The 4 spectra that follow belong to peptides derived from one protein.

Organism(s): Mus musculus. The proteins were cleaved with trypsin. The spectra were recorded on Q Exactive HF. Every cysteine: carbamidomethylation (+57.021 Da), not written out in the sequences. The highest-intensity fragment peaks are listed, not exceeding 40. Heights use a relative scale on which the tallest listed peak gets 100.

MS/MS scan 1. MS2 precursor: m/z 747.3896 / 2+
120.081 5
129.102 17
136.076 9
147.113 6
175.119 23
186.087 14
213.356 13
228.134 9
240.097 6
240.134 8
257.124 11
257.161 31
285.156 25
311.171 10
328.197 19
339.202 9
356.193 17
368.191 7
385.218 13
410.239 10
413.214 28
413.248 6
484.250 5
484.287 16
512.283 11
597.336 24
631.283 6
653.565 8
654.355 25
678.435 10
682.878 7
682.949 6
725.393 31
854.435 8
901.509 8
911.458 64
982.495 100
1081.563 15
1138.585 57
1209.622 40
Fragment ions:
y1: 175.12
y5: 597.34
y6: 654.36
y7: 725.39
y8: 854.44
y9: 911.46
y10: 982.50
y11: 1081.56
y12: 1138.59
y13: 1209.62
b3: 186.09
b4: 285.16
b5: 356.19
b6: 413.21
b7: 512.28
y3-H2O: 385.22
a4: 257.16
a5: 328.20
a7: 484.29
internal GVA: 228.13
Candidate peptides:
  AGGVAGVAGEAGPPLDR - firm

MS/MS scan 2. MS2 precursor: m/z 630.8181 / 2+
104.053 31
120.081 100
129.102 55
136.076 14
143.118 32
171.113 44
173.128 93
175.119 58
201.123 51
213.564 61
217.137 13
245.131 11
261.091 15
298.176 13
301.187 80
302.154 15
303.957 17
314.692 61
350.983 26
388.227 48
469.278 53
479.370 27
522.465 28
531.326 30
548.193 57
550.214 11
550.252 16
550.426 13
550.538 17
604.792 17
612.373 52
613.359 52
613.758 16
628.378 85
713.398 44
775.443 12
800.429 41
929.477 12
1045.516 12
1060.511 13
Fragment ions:
y3: 301.19
y5: 469.28
y7: 713.40
y8: 800.43
y9: 929.48
y10: 1060.51
b2: 201.12
y1-H2O: 129.10
a2: 173.13
imm(M): 104.05
imm(F): 120.08
Candidate peptides:
  SLMESPFPAPGK - firm

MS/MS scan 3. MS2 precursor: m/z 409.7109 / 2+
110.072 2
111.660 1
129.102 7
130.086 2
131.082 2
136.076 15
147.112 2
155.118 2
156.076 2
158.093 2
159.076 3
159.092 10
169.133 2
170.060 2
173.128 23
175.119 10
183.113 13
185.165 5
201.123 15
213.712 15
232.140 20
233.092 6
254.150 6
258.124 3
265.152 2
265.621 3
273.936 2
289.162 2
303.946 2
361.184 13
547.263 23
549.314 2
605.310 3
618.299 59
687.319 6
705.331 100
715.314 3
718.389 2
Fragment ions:
y1: 175.12
y2: 232.14
y3: 361.18
y4: 547.26
y5: 618.30
y6: 705.33
b2: 201.12
y1-NH3: 158.09
y4-NH3²⁺: 265.62
y6-H2O: 687.32
b2-H2O: 183.11
b3-H2O: 254.15
a2: 173.13
internal SA-CO: 131.08
internal SA: 159.08
internal AW: 258.12
imm(W): 159.09
Candidate peptides:
  ISAWEGR - firm

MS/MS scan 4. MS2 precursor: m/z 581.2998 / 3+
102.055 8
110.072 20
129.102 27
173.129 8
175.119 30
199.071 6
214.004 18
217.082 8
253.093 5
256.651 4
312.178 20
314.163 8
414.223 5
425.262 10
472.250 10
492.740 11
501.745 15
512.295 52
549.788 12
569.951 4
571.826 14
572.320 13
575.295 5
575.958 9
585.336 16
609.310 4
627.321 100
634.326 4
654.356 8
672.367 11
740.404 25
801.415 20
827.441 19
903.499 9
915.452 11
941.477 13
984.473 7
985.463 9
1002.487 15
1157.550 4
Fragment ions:
y1: 175.12
y2: 312.18
y3: 425.26
y4: 512.30
y4²⁺: 256.65
y5: 627.32
y5²⁺: 314.16
y6: 740.40
y7: 827.44
y7²⁺: 414.22
y8: 941.48
y10: 1157.55
b4: 472.25
b5: 585.34
b6: 672.37
b7: 801.42
b8: 915.45
b9: 1002.49
b9²⁺: 501.75
y5-H2O: 609.31
b6-H2O: 654.36
b9-H2O: 984.47
b9-NH3: 985.46
b9-H2O²⁺: 492.74
prec-H2O³⁺: 575.30
internal SE-H2O: 199.07
internal SE: 217.08
imm(E): 102.06
imm(H): 110.07
Candidate peptides:
  KSQQLSENSLDSLHR - firm

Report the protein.
DENN domain-containing protein 2B (Dennd2b, Q924W7).

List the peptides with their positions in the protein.
ISAWEGR (165-171), AGGVAGVAGEAGPPLDR (335-351), KSQQLSENSLDSLHR (511-525), SLMESPFPAPGK (829-840).

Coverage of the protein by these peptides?
That is 51 of 1134 residues, so 4%.